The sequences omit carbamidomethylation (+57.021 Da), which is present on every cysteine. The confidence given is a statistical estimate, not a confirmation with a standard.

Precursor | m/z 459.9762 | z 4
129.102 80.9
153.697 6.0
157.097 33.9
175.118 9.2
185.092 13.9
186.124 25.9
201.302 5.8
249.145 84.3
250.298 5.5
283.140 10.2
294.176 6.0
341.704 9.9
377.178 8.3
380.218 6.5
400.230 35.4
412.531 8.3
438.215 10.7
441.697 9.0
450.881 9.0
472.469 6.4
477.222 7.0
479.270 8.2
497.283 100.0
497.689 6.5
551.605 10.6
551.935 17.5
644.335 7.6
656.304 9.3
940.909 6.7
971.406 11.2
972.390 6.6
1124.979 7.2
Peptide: SPGTRPEDEADGKPPQR (confidence 90%)
PTMs: none
Formula: C75H121N25O29
Precursor mass error: -0.3 ppm
Matched intensity: 62%
Protein: Sodium- and chloride-dependent taurine transporter (Slc6a6, O35316)
Position in protein: 25-41
Taxon: Mus musculus
Observed mass: 1835.876 Da
Fragment annotation: 157.10 -> a2; 175.12 -> y1; 185.09 -> b2; 186.12 -> GK internal; 249.15 -> y4(2+); 341.70 -> y6(2+); 400.23 -> y3; 438.22 -> y16(4+); 479.27 -> y4-18; 497.28 -> y4; 551.61 -> y15(3+); 551.94 -> y15(3+) 13C

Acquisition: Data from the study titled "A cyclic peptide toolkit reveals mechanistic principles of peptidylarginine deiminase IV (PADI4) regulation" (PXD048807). Material from Mus musculus was analysed. Sample details: strain: E14 mouse embryonic stem cells; material: cell lysate; genotype: stable expression of human PADI4; extract: cyclic peptide pull-down. Cleavage enzyme: trypsin. MS2 spectra: HCD, acquired on Q Exactive.